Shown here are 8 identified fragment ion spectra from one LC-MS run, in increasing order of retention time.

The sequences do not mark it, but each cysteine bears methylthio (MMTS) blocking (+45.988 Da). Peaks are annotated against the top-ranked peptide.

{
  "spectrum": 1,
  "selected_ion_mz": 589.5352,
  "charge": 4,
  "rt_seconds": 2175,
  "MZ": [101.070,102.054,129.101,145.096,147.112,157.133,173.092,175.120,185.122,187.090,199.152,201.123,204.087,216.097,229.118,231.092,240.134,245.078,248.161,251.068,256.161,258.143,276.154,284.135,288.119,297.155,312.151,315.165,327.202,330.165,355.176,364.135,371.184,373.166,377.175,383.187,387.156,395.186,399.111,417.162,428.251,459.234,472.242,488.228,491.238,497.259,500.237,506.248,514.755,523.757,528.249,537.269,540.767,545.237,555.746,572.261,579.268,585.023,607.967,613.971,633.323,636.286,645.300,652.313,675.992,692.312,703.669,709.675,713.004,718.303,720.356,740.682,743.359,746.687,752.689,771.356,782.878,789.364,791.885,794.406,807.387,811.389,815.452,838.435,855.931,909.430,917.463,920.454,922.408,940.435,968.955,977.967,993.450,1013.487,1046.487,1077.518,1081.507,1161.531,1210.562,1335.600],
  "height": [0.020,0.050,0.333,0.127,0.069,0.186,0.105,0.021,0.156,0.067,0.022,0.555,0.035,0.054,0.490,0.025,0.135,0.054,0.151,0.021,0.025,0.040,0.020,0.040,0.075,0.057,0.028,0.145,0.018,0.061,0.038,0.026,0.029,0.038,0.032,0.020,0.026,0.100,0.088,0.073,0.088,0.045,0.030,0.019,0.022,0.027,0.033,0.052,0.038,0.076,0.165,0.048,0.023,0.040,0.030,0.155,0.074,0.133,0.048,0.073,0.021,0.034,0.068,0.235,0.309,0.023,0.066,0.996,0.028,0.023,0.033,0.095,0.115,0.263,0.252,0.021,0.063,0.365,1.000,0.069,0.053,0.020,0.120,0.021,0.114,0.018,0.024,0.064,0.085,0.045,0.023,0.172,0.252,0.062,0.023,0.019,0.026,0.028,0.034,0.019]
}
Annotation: 147.112 = y1 +K; 248.161 = y2 +T; 506.248 = y4 +EE; 692.312 = y6 +AD; 789.364 = y7 +P; 395.186 = y7²⁺; 917.463 = y8 +K; 459.234 = y8²⁺; 523.757 = y9²⁺ +E; 1161.531 = y10 +D; 645.300 = y11²⁺ +Q; 743.359 = y13²⁺ +PV; 791.885 = y14²⁺ +P; 855.931 = y15²⁺ +K; 920.454 = y16²⁺ +E; 613.971 = y16³⁺; 977.967 = y17²⁺ +D; 652.313 = y17³⁺; 1013.487 = y18²⁺ +A; 675.992 = y18³⁺; 709.675 = y19³⁺ +T; 752.689 = y20³⁺ +E; 229.118 = b2 +VE; 330.165 = b3 +T; 129.101 = y1-H2O; 771.356 = y7-H2O; 514.755 = y9-H2O²⁺; 572.261 = y10-H2O²⁺; 636.286 = y11-H2O²⁺; 782.878 = y14-H2O²⁺; 968.955 = y17-H2O²⁺; 201.123 = a2; 145.096 = int. TA-CO; 173.092 = int. TA; 240.134 = int. EK-H2O; 245.078 = int. DE; 258.143 = int. EK; 288.119 = int. TAD; 417.162 = int. ETAD; 537.269 = int. PPVQD; 101.070 = imm. Q; 102.054 = imm. E
Candidates, best first:
1. VETADEKPPVQDEKPADEETK | 0.99
Formula: C99H159N25O41
Neutral mass: 2354.112 Da
Order not shown by the fragments: P9-V10, A16-D17

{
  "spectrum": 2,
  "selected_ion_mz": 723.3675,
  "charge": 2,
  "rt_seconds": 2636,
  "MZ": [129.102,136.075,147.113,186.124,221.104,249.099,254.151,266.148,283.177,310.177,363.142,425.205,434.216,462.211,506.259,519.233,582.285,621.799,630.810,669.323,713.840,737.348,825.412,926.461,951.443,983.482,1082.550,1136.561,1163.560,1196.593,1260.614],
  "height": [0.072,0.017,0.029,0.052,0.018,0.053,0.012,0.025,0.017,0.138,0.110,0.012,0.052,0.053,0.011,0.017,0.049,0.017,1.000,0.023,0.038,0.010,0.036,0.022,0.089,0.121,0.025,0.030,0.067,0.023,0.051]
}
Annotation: 147.113 = y1 +K; 310.177 = y2 +Y; 425.205 = y3 +D; 1163.560 = y10; 582.285 = y10²⁺; 1260.614 = y11 +P; 630.810 = y11²⁺; 186.124 = b2 +GK; 283.177 = b3 +P; 1136.561 = b11; 129.102 = y1-H2O; 506.259 = y4-H2O; 621.799 = y11-H2O²⁺; 266.148 = b3-NH3; 136.075 = imm. Y
Candidates, best first:
1. GKPPIENGEVDYK | 0.90
Formula: C64H100N16O22
Neutral mass: 1444.720 Da
Order not shown by the fragments: G1-K2, P4-V10

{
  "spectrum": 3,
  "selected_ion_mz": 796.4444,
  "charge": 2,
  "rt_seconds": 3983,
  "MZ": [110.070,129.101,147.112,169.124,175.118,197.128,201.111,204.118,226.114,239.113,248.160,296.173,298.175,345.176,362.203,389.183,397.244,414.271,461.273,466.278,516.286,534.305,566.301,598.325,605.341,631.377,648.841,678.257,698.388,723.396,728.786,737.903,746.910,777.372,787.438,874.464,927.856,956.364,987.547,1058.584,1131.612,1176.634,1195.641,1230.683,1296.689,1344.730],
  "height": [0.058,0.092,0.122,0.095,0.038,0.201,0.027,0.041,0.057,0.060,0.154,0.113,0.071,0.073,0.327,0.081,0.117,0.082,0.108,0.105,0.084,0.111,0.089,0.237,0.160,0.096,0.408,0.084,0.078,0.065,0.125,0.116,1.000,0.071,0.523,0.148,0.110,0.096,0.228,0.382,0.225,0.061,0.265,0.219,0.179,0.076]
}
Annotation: 147.112 = y1 +K; 248.160 = y2 +T; 362.203 = y3 +N; 461.273 = y4 +V; 631.377 = y6 +GL; 874.464 = y8 +NE; 987.547 = y9 +L; 1058.584 = y10 +A; 1195.641 = y11 +H; 598.325 = y11²⁺; 1296.689 = y12 +T; 698.388 = y13²⁺ +V; 746.910 = y14²⁺ +P; 197.128 = b2 +VP; 397.244 = b4 +VT; 534.305 = b5 +H; 605.341 = b6 +A; 1131.612 = b11; 1230.683 = b12 +V; 1344.730 = b13 +N; 723.396 = b14²⁺ +T; 129.101 = y1-H2O; 345.176 = y3-NH3; 737.903 = y14-H2O²⁺; 787.438 = precursor-H2O²⁺; 239.113 = int. TH; 298.175 = int. PVT; 110.070 = imm. H
Candidates, best first:
1. VPVTHALNEGLVNTK | 0.99
Formula: C70H118N20O22
Neutral mass: 1590.874 Da
Order not shown by the fragments: N8-E9, G10-L11

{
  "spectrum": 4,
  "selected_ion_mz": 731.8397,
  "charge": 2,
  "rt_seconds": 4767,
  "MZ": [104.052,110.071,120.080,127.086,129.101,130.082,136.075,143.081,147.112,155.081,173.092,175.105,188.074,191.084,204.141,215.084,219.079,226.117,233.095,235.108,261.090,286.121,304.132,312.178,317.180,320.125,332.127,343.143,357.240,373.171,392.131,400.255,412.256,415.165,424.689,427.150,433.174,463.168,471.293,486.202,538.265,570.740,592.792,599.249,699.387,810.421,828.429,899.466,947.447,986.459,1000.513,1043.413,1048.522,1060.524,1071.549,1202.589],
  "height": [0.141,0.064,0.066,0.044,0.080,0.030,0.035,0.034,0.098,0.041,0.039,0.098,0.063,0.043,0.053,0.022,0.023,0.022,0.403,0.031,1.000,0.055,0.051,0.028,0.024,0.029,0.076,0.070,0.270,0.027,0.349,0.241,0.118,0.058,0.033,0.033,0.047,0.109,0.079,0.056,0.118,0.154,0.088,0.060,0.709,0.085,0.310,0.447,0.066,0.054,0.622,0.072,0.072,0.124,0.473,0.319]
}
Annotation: 147.112 = y1 +K; 471.293 = y4 +NPI; 699.387 = y6 +PM; 828.429 = y7 +E; 899.466 = y8 +A; 1000.513 = y9 +T; 1071.549 = y10 +A; 1202.589 = y11 +M; 261.090 = b2 +ME; 392.131 = b3 +M; 463.168 = b4 +A; 129.101 = y1-H2O; 810.421 = y7-H2O; 592.792 = y11-H2O²⁺; 233.095 = a2; 155.081 = int. AT-H2O; 173.092 = int. AT; 286.121 = int. MAT-H2O; 304.132 = int. MAT; 332.127 = int. EMA; 343.143 = int. PMN; 373.171 = int. ATAE; 433.174 = int. EMAT; 104.052 = imm. M
Candidates, best first:
1. MEMATAEPMNPIK | 0.99
Formula: C61H103N15O20S3
Neutral mass: 1461.665 Da
Order not shown by the fragments: M1-E2, P8-M9, N10-I12

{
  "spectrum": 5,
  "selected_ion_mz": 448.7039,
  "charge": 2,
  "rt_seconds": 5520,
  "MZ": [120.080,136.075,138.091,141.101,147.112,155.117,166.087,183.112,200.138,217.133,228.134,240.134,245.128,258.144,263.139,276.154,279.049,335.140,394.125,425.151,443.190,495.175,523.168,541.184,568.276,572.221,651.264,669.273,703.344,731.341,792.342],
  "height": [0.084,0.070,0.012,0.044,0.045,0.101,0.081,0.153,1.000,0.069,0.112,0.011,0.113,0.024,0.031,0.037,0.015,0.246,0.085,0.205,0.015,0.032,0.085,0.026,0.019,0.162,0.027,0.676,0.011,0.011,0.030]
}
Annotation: 147.112 = y1 +K; 276.154 = y2 +E; 425.151 = y3 +C; 572.221 = y4 +F; 669.273 = y5 +P; 335.140 = y5²⁺; 228.134 = b2 +NL; 258.144 = y2-H2O; 651.264 = y5-H2O; 200.138 = a2; 217.133 = int. PF-CO; 245.128 = int. PF; 279.049 = int. CE; 394.125 = int. PFC; 523.168 = int. PFCE; 120.080 = imm. F
Candidates, best first:
1. NLPFCEK | 0.99
Formula: C39H61N9O11S2
From protein: F-BAR domain-containing protein (HPBE_LOCUS9834, A0A3P7ZEG5)
Neutral mass: 895.393 Da
Order not shown by the fragments: N1-L2

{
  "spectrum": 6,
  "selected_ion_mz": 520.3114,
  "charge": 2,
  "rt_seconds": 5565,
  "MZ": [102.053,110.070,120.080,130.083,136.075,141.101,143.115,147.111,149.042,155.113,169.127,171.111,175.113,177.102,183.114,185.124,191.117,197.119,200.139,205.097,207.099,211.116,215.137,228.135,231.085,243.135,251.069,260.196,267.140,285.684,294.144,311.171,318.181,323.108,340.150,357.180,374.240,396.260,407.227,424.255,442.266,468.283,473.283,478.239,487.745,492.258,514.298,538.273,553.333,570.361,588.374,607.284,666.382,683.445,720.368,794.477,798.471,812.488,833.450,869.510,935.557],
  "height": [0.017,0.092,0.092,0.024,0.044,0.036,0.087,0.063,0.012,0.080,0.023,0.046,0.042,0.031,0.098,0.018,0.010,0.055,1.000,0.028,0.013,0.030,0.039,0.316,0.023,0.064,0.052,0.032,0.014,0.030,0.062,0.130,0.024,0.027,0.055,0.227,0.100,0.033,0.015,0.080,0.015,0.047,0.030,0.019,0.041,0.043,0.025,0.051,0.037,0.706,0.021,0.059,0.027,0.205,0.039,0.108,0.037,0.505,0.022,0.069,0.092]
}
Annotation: 147.111 = y1 +K; 260.196 = y2 +L; 374.240 = y3 +N; 570.361 = y5 +PV; 285.684 = y5²⁺; 683.445 = y6 +I; 812.488 = y7 +E; 228.135 = b2 +NI; 357.180 = b3 +E; 666.382 = b6 +IPV; 553.333 = y5-NH3; 794.477 = y7-H2O; 340.150 = b3-NH3; 200.139 = a2; 215.137 = int. IE-CO; 243.135 = int. IE; 311.171 = int. PVN; 424.255 = int. IPVN
Candidates, best first:
1. NIEIPVNLK | 0.99
Formula: C47H82N12O14
From protein: M20_dimer domain-containing protein (HPBE_LOCUS12163, A0A183FV65)
Neutral mass: 1038.608 Da
Order not shown by the fragments: N1-I2, P5-V6

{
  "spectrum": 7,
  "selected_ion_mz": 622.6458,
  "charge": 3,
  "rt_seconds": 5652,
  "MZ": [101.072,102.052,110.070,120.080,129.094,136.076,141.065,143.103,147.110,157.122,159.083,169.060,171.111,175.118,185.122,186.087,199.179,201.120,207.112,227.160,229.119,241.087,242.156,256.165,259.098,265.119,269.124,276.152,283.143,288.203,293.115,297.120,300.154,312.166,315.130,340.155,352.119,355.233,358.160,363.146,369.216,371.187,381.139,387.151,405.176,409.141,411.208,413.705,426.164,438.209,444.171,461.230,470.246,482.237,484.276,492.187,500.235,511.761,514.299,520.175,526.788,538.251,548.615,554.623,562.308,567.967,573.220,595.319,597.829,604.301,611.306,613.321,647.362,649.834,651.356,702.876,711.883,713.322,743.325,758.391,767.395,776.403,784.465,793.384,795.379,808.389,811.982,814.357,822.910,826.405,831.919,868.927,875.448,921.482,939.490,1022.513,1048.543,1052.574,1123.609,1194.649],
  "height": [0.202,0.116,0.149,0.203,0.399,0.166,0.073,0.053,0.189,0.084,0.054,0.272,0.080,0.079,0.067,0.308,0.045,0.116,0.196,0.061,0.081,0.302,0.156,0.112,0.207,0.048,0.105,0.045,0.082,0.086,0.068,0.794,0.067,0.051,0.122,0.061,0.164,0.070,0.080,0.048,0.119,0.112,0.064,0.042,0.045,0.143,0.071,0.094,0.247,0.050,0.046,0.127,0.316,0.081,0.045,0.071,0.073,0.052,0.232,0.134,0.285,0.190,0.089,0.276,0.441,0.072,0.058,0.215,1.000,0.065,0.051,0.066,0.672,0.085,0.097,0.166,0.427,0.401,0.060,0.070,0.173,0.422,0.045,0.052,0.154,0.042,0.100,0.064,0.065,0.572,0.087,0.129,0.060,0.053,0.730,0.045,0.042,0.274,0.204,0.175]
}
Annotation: 147.110 = y1 +K; 276.152 = y2 +E; 461.230 = y4 +NA; 713.322 = y6 +DH; 826.405 = y7 +L; 413.705 = y7²⁺; 939.490 = y8 +L; 470.246 = y8²⁺; 1052.574 = y9 +I; 526.788 = y9²⁺; 1123.609 = y10 +A; 562.308 = y10²⁺; 1194.649 = y11 +A; 597.829 = y11²⁺; 647.362 = y12²⁺ +V; 711.883 = y13²⁺ +E; 776.403 = y14²⁺ +E; 315.130 = b3 +EGQ; 444.171 = b4 +E; 573.220 = b5 +E; 743.325 = b7 +VA; 814.357 = b8 +A; 808.389 = y7-H2O; 921.482 = y8-H2O; 702.876 = y13-H2O²⁺; 767.395 = y14-H2O²⁺; 831.919 = y15-NH3²⁺; 169.060 = b2-H2O; 297.120 = b3-H2O; 426.164 = b4-H2O; 1022.513 = b10-H2O; 171.111 = int. VA; 186.087 = int. GQ; 229.119 = int. EV; 256.165 = int. AAI; 300.154 = int. EVA; 355.233 = int. VAAI; 358.160 = int. EEV; 387.151 = int. QEE; 101.072 = imm. Q; 110.070 = imm. H
Candidates, best first:
1. EGQEEVAAILLDHNAEK | 0.99
Formula: C79H128N22O30
From protein: ANK_REP_REGION domain-containing protein (HPBE_LOCUS4179, A0A183FD92)
Neutral mass: 1864.916 Da
Order not shown by the fragments: E1-Q3, D12-H13, N14-A15

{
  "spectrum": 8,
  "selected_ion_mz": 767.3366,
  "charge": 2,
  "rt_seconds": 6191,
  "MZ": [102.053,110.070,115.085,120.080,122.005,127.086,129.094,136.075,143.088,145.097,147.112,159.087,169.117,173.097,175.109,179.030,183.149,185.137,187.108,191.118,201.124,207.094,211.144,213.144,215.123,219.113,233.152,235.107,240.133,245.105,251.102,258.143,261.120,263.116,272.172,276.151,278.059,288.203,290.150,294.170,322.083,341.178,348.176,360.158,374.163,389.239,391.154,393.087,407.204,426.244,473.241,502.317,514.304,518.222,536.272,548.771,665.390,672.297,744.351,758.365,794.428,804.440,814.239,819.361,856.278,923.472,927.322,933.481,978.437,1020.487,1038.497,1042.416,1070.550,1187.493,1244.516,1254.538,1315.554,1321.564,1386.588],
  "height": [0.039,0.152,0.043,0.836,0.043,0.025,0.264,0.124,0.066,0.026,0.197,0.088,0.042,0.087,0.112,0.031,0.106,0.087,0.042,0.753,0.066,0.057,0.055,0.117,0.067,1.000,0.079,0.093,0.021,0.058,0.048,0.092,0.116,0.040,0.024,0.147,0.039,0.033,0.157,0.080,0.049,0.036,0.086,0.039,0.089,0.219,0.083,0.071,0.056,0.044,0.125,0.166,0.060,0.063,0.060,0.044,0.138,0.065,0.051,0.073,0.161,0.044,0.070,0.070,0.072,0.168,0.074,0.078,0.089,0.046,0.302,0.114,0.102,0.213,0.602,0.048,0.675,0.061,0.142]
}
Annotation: 147.112 = y1 +K; 276.151 = y2 +E; 389.239 = y3 +L; 502.317 = y4 +L; 665.390 = y5 +Y; 794.428 = y6 +E; 923.472 = y7 +E; 1038.497 = y8 +D; 1187.493 = y9 +C; 1244.516 = y10 +G; 1315.554 = y11 +A; 1386.588 = y12 +A; 219.113 = b2 +FA; 290.150 = b3 +A; 258.143 = y2-H2O; 1020.487 = y8-H2O; 191.118 = a2; 393.087 = int. AGCD; 120.080 = imm. F; 136.075 = imm. Y
Candidates, best first:
1. FAAGCDEEYLLEK | 0.99
Formula: C67H100N14O23S2
Neutral mass: 1532.659 Da
Order not shown by the fragments: none

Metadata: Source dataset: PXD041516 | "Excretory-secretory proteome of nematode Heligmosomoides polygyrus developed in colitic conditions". Sample source (organism): Heligmosomoides polygyrus bakeri. Protease: trypsin. What were the spectra measured on? LTQ Orbitrap Elite.